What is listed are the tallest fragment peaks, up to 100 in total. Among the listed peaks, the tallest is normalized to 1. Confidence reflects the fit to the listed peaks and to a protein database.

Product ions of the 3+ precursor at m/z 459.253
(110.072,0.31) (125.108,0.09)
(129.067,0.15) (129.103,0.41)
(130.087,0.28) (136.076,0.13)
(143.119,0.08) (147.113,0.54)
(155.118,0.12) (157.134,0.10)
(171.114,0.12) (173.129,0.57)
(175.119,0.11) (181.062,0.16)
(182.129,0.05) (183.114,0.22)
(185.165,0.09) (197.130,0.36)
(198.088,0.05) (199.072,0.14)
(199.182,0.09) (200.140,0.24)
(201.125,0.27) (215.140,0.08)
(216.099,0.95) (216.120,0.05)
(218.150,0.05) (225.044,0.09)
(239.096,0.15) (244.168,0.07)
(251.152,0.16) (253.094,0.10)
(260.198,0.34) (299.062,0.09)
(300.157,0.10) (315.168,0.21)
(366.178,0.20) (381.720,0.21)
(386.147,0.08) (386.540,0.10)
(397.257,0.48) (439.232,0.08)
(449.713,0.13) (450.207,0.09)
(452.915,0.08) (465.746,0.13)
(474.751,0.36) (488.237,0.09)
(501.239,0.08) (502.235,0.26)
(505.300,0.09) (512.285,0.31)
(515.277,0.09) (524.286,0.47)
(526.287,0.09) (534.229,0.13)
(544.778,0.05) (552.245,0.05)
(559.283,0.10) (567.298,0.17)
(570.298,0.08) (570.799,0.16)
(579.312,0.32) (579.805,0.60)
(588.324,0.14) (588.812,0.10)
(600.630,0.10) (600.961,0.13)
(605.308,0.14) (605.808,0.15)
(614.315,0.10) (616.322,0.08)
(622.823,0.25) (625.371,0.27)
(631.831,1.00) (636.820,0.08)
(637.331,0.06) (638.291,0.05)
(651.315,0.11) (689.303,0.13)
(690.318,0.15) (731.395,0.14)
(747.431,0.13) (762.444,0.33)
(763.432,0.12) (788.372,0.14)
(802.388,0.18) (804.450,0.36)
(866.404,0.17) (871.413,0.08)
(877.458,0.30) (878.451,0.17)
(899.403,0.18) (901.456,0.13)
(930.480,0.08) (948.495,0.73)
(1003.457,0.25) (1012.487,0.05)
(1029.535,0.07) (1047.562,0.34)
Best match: LSQVADHLDHIK
How sure: very strong
Other possibilities: none
Modified residues: none | Molecular formula: C60H98N18O19 | Share of listed intensity explained: 57% | Precursor neutral mass: 1374.737 Da | Order not fixed by the main ion series: none
Fragment ions: {"110.072": "immonium H", "129.103": "y1-18", "130.087": "y1-17", "143.119": "internal-VA-28", "147.113": "y1", "171.114": "internal-VA", "173.129": "a2", "183.114": "b2-18", "198.088": "internal-SQ-18", "201.125": "b2", "216.099": "internal-SQ", "251.152": "internal-HL", "253.094": "internal-DH", "260.198": "y2", "315.168": "internal-SQV", "366.178": "internal-DHL", "381.720": "y6^2", "397.257": "y3", "439.232": "y7^2", "465.746": "y8-18^2", "474.751": "y8^2", "512.285": "y4", "515.277": "y9-18^2", "524.286": "y9^2", "579.312": "y10-18^2", "579.805": "y10-17^2", "614.315": "b6", "622.823": "y11-18^2", "625.371": "y5", "631.831": "y11^2", "877.458": "y7", "930.480": "y8-18", "948.495": "y8", "1047.562": "y9"}

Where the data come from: The specimen is from Homo sapiens. Dissociation method: HCD.